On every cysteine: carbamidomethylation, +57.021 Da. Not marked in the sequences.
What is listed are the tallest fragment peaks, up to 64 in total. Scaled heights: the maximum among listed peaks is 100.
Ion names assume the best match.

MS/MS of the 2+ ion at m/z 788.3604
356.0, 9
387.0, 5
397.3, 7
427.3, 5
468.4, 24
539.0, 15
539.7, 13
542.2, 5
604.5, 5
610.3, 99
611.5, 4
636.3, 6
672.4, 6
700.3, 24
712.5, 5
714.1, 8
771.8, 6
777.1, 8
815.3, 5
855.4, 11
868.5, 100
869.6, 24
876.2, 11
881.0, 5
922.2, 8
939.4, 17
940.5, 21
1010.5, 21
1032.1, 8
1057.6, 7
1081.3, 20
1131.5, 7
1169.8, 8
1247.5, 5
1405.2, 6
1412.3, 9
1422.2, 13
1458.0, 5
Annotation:
700.3: y8+
868.5: y10+ +PA
939.4: y11+ +A
1010.5: y12+ +A
1081.3: y13+ +A
876.2: b11+
397.3: b6-H3PO4+
468.4: b7-H3PO4+
539.0: b8-H3PO4+
610.3: b9-H3PO4+
611.5: b9-H3PO4+ M+1
869.6: y10+ M+1
Call: S[Phospho]GGAAAAAAPAPAAEAGGK
Confidence: 90%
Modified residues: phosphorylation on S1
Formula: C62H103N20O26P
Share of listed intensity explained: 65%
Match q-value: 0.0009
Measured neutral mass: 1574.706 Da
Residues whose order the peaks leave open: S1-A6, P10-A11, P12-K19

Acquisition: Experimental condition: organism: Chlamydomonas reinhardtii; material: cells; genotype: tar1-1 mutant; medium: photoautotrophic, nitrogen-deficient, air with 5% CO2. The digesting enzyme was trypsin. Spectra from LTQ Orbitrap. Low-resolution MS/MS; allow 0.5 m/z on fragment masses.